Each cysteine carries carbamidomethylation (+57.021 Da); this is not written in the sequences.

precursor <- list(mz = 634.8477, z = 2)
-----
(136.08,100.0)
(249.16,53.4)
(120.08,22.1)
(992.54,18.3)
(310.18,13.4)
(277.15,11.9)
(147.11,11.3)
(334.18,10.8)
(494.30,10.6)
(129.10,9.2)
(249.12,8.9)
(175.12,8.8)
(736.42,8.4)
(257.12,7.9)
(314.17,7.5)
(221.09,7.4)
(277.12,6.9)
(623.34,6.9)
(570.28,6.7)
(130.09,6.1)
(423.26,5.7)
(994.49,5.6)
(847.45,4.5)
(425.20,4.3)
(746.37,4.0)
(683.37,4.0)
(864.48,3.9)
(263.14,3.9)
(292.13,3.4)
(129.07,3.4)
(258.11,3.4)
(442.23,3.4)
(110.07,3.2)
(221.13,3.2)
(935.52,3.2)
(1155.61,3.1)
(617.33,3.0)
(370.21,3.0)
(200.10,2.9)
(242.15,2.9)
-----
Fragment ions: int. GA = 129.07, y1-18 = 129.10, y1-17 = 130.09, Imm-Y = 136.08, y1 = 147.11, int. AQ = 200.10, int. YG = 221.09, int. QL = 242.15, a2 = 249.16, int. GAQ = 257.12, b2 = 277.15, int. YGA = 292.13, y2 = 310.18, int. LEA = 314.17, b3 = 334.18, int. GAQL = 370.21, y3 = 423.26, int. AQLE = 442.23, y4 = 494.30, y5 = 623.34, y6 = 736.42, y7-17 = 847.45, y7 = 864.48, y8 = 935.52, y9 = 992.54, y10 = 1155.61
Possible identities:
- LYGAQLEALYK (99%)
PTMs: none
Calculated mass: 1267.6812 Da
Precursor error: -0.3 ppm
Intensity explained: 79%
Cleavages seen: 10 of 10

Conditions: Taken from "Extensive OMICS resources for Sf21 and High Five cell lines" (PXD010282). The study's record names Spodoptera frugiperda and Trichoplusia ni. The protein sample was treated with trypsin for digestion. Charge deconvolution was applied to those fragments whose charge was readable.